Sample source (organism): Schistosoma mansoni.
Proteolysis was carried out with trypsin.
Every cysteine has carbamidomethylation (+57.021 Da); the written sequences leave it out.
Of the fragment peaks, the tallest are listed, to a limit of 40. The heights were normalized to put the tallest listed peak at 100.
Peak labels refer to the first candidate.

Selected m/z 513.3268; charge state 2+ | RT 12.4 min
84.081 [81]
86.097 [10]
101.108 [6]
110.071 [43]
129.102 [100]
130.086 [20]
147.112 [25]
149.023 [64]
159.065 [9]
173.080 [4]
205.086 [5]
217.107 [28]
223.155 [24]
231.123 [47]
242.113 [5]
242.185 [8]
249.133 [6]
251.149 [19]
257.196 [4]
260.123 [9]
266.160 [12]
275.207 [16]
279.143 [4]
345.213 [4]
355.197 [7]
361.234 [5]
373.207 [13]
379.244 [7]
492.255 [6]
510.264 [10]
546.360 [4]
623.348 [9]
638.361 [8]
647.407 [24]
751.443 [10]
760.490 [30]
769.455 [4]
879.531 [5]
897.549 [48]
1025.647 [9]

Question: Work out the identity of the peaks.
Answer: {"y1": 147.11, "y2": 275.21, "y5": 546.36, "y6": 647.41, "y7": 760.49, "y8": 897.55, "b2": 266.16, "b3": 379.24, "b6": 638.36, "b7": 751.44, "b8": 879.53, "y1-H2O": 129.10, "y1-NH3": 130.09, "y2-H2O": 257.20, "b2-NH3": 249.13, "b3-H2O": 361.23, "a1": 101.11, "parent": 1025.65, "internal-TSA-H2O": 242.11, "internal-TSA": 260.12, "internal-ITSA": 373.21, "imm K-NH3": 84.08, "imm L/I": 86.10, "imm H": 110.07}

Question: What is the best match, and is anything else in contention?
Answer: KHITSALKK (0.99)

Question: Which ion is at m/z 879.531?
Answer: The ion at m/z 879.531 is b8, corresponding to the first 8 residues (KHITSALK), charge 1+.

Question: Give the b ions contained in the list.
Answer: b2, b3, b6, b7 and b8.

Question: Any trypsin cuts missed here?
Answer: 2; cleavage was missed after K1 and K8.